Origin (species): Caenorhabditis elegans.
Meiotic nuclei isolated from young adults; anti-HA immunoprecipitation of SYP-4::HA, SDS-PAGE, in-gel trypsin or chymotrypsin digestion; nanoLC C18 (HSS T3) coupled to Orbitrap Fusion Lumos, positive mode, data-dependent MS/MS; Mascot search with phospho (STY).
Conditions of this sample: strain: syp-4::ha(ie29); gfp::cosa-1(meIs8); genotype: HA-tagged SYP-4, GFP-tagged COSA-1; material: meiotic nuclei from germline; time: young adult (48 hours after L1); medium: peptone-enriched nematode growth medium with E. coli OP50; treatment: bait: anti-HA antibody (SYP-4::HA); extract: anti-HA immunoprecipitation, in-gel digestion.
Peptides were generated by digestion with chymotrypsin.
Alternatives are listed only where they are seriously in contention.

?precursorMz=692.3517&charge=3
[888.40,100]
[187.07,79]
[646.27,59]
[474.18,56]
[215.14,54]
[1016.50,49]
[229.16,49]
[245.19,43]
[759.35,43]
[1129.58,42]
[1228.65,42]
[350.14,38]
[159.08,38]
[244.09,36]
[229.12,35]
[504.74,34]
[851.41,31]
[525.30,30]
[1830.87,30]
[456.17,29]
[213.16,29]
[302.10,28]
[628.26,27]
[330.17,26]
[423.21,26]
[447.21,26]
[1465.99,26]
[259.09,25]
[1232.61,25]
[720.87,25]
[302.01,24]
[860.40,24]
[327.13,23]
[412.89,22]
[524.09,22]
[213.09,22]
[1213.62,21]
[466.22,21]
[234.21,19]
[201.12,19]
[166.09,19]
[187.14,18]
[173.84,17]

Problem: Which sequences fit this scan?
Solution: DADDKTIEKIVETGGEELL
Probability: 0.99

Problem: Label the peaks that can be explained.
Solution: b8+ = 888.40, b2+ = 187.07, b6+ = 646.27, TI internal = 215.14, b9+ = 1016.50, y2+ = 245.19, b7+ = 759.35, b10+ = 1129.58, b11+ = 1228.65, a2+ = 159.08, GGE internal = 244.09, VE internal = 229.12, b16++ = 851.41, b17+ = 1830.87, IV internal = 213.16, b3+ = 302.10, b6-H2O+ = 628.26, VET internal = 330.17, EE internal = 259.09, b13-H2O++ = 720.87, a8+ = 860.40, VE-CO internal = 201.12, TI-CO internal = 187.14

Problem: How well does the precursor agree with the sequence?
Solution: The calculated m/z equals 692.3512; accordingly, the error equals +0.7 ppm.

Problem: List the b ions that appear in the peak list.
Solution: b2, b3, b6, b7, b8, b9, b10, b11, b16 and b17.

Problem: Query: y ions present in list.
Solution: y2.

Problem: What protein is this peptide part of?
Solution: Winged helix-turn-helix domain-containing protein (CELE_H14E04.2, H2L0A6), residues 404 to 422.